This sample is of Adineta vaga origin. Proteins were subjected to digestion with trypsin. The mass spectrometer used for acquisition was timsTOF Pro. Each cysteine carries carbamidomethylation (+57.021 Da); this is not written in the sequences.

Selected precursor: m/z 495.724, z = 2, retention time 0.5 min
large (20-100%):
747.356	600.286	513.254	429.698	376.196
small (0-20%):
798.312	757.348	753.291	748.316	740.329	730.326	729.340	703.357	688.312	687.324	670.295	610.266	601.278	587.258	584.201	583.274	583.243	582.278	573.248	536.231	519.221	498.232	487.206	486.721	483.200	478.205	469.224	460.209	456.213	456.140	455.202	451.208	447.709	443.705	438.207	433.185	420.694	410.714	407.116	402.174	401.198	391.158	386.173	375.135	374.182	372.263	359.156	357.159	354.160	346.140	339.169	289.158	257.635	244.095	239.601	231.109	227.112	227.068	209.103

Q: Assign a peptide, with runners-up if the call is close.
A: DQFSHSNR
Reliability: 0.99

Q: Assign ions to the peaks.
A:
| m/z | ion |
|---|---|
| 227.068 | b2-NH3 |
| 244.095 | b2 |
| 289.158 | y2 |
| 374.182 | y6++ |
| 376.196 | y3 |
| 391.158 | b3 |
| 429.698 | y7-NH3++ |
| 438.207 | y7++ |
| 486.721 | prec-H2O++ |
| 487.206 | prec-NH3++ |
| 513.254 | y4 |
| 582.278 | y5-H2O |
| 600.286 | y5 |
| 729.340 | y6-H2O |
| 730.326 | y6-NH3 |
| 747.356 | y6 |
| 798.312 | b7-H2O |

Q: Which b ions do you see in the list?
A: b2 and b3.

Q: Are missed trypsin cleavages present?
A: Zero missed sites.

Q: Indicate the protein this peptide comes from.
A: Serine/arginine-rich splicing factor 2 (EDS130_LOCUS7329, A0A813W823, Adineta ricciae), residues 56 to 63 (other genes whose proteins hold it: 5).